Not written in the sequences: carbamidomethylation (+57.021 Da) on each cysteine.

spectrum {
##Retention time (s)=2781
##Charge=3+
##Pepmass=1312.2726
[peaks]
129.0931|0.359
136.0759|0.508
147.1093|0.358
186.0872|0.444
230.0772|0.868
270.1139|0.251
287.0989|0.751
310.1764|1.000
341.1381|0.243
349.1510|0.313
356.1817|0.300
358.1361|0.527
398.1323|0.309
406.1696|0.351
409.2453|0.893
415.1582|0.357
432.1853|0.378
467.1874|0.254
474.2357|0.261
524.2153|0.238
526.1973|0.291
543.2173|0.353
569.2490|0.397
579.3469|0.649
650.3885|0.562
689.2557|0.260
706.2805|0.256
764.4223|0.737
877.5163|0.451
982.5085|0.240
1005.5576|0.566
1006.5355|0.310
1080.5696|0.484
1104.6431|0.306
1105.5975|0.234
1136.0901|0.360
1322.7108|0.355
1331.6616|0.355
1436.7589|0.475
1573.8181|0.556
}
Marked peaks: 310.1764 (y_2) | 409.2453 (y_3) | 579.3469 (y_5) | 650.3885 (y_6) | 877.5163 (y_8) | 1104.6431 (y_10) | 1322.7108 (y_12) | 1436.7589 (y_13) | 1573.8181 (y_14) | 982.5085 (y_17^2) | 1080.5696 (y_19^2) | 230.0772 (b_2) | 287.0989 (b_3) | 358.1361 (b_4) | 415.1582 (b_5) | 543.2173 (b_6) | 706.2805 (b_7) | 1136.0901 (y_20-NH3^2) | 398.1323 (b_5-NH3) | 689.2557 (b_7-NH3) | 186.0872 (int(GQ)) | 349.1510 (int(GQY)) | 406.1696 (int(GQYG)) | 474.2357 (int(PVYN)) | 136.0759 (immonium Y)
Proposed sequence: NDGAGQYGYNAYSNGDQPVYNIHNSMVQLNAGIVYK
Estimated confidence: very strong
Other possibilities: n/a
PTMs: none
Formula: C172H252N48O57S
Share of listed intensity explained: 69%
Backbone bonds with an ion: 17 of 35
Neutral mass: 3933.796 Da

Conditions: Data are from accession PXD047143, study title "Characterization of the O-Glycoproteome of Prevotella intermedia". The sample under study is from Prevotella intermedia ATCC 25611 = DSM 20706. Sample details: strain: ATCC 25611. Proteolysis: trypsin. The instrument in this experiment was Orbitrap Fusion Lumos.